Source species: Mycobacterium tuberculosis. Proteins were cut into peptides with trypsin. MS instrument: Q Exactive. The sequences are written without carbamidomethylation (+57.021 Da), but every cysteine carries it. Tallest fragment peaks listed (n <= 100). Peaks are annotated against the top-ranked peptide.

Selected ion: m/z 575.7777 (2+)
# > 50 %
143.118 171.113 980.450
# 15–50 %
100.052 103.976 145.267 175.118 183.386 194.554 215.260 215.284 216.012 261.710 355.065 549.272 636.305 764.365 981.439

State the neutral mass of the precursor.
From (m/z − 1.00728) × 2 we get 1149.541 Da.

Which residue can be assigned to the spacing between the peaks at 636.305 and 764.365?
The two peaks differ by 128.060; this matches glutamine (Q), residue mass 128.059.

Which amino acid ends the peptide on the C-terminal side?
Arginine, symbol R.

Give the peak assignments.
y1 = 175.118, y4 = 549.272, y5 = 636.305, y6 = 764.365, y8 = 980.450, b2 = 171.113, a2 = 143.118

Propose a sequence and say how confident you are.
AVSEQSPNYR, 99%

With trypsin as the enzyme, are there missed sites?
Zero missed sites.